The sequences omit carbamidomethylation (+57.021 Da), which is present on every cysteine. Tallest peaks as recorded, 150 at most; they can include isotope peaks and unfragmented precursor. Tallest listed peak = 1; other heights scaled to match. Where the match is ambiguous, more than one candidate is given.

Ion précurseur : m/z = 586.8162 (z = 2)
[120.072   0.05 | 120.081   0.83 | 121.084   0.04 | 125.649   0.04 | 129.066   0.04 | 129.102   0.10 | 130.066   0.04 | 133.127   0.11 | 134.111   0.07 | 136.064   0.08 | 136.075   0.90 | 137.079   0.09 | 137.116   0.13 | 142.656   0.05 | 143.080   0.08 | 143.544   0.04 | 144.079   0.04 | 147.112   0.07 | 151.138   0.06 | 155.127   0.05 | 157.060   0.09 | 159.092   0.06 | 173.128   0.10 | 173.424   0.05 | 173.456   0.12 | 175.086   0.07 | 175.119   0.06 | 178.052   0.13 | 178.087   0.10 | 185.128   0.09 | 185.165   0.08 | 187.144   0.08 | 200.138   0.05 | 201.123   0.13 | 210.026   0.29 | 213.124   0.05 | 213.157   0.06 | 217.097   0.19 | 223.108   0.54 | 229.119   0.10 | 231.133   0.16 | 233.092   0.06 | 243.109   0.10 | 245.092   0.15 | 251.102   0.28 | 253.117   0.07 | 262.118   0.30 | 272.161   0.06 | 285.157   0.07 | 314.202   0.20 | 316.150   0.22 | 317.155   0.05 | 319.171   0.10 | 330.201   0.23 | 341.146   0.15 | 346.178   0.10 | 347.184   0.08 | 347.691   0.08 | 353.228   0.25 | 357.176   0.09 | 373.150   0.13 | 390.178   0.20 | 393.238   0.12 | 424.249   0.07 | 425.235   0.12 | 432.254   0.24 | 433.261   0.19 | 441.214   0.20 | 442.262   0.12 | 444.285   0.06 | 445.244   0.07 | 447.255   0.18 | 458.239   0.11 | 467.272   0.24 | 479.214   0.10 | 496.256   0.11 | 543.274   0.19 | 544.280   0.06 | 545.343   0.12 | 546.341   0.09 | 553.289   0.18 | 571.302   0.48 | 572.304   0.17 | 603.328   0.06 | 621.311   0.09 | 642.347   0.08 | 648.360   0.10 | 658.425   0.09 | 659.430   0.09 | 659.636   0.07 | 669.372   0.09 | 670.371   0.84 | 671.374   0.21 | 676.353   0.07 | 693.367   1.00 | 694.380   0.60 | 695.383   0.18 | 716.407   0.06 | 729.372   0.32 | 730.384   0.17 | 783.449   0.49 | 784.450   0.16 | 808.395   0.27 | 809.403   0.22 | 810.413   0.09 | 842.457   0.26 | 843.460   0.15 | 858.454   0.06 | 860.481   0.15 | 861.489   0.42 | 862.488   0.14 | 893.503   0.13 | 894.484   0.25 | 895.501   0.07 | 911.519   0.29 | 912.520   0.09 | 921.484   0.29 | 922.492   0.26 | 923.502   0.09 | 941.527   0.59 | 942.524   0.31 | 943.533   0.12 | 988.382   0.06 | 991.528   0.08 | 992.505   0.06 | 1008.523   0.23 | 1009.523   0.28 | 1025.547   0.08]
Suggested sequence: FNQLVEQYK[Label:2H(4)]
Probability correct: 99%
Competing matches: n/a
Theoretical neutral mass: 1171.6175 Da
Intensity explained: 35%
Bond coverage: 8 of 8
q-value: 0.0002
Order taken from the database: none
Fragment annotation: imm. F at 120.081, imm. F iso1 at 121.084, y1-H2O at 133.127, y1-NH3 at 134.111, imm. Y at 136.075, imm. Y iso1 at 137.079, y1 at 151.138, b2-NH3 at 245.092, b2 at 262.118, y2 at 314.202, internal-VEQ at 357.176, b3-NH3 at 373.150, b3 at 390.178, y3-H2O at 424.249, y3-NH3 at 425.235, y3 at 442.262, y7-H2O++ at 447.255, y4-H2O at 553.289, y4 at 571.302, y4 iso1 at 572.304, y5 at 670.371, y5 iso1 at 671.374, y6 at 783.449, y6 iso1 at 784.450, y7-H2O at 893.503, y7-NH3 at 894.484, y7 at 911.519, y7 iso1 at 912.520, y8-NH3 at 1008.523, y8-NH3 iso1 at 1009.523, y8 at 1025.547

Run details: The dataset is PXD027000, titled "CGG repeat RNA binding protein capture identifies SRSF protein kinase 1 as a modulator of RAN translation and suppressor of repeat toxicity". organism=Homo sapiens. Sample conditions: strain: HEK293T; material: cells; extract: FLAG pull-down of PP7-tagged RNA. The protease used was trypsin. Instrument: Orbitrap Fusion; fragmentation: HCD.